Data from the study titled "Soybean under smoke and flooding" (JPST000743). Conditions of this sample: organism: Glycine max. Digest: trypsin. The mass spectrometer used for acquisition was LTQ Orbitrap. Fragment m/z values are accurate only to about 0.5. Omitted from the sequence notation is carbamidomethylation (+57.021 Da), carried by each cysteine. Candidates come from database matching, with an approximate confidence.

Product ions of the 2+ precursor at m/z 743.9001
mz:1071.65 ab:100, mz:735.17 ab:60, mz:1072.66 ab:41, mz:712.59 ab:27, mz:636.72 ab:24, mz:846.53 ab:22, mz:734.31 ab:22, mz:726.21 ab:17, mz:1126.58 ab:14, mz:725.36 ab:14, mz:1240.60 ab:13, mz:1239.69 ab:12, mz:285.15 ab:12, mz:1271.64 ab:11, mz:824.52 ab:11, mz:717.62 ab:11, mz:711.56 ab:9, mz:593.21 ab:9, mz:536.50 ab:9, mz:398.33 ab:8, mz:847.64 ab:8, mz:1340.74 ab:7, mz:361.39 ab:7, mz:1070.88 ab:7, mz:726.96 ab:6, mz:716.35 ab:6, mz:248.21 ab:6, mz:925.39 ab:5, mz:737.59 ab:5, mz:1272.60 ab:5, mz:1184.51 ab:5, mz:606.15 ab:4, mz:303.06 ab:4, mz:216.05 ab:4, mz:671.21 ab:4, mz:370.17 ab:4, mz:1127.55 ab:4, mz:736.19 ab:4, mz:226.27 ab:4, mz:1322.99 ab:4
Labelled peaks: y2 at 248.21, y3 at 361.39, y7 at 846.53, y9 at 1071.65, y9++ at 536.50, y10++ at 593.21, y11 at 1271.64, y11++ at 636.72, b2 at 216.05, b3 at 303.06, b10 at 1126.58, b11 at 1239.69, b12 at 1340.74, b3-H2O at 285.15, b4-H2O at 398.33, precursor-H2O++ at 735.17, y7 M+1 at 847.64, y9 M+1 at 1072.66, b10 M+1 at 1127.55, y11 M+1 at 1272.60
Top candidate: SQSLPKPQMEITK
ID confidence: 99%
Mods: none
Matched intensity: 67%
Observed mass: 1485.786 Da